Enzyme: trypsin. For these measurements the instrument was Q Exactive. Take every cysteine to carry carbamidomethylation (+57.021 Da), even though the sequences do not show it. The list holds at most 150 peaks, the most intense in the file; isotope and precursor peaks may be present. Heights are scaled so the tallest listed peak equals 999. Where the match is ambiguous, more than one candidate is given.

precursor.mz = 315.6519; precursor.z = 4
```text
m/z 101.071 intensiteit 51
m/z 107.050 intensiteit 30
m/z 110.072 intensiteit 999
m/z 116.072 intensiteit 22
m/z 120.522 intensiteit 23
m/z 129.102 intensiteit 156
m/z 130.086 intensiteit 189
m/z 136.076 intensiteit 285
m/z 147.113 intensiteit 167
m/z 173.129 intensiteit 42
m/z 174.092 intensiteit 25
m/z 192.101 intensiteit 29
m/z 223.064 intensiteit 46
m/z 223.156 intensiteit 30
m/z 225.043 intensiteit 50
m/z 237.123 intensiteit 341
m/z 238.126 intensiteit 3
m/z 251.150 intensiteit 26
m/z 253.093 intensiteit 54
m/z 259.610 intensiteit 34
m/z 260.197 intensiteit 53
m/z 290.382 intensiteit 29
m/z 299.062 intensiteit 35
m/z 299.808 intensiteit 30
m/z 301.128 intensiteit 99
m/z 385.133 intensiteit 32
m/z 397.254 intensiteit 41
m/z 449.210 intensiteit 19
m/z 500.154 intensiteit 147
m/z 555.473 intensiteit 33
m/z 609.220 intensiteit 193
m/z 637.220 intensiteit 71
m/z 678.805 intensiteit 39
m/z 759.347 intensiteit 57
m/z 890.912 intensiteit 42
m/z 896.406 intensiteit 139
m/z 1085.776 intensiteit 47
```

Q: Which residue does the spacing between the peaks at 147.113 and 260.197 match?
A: Delta = 113.084; match: leucine or isoleucine (L/I) (residue mass 113.084).

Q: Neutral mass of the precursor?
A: Neutral mass = 4 × (m/z − 1.00728) = 1258.578 Da.

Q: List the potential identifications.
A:
1) VTYHDSCHLK (99%)

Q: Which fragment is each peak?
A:
- 147.11: y1+
- 260.20: y2+
- 397.25: y3+
- 759.35: y6+
- 896.41: y7+
- 129.10: y1-H2O+
- 130.09: y1-NH3+
- 173.13: a2+
- 223.16: int. HL-CO
- 251.15: int. HL
- 253.09: int. HD
- 301.13: int. YH
- 500.15: int. HDSC
- 110.07: imm. H
- 136.08: imm. Y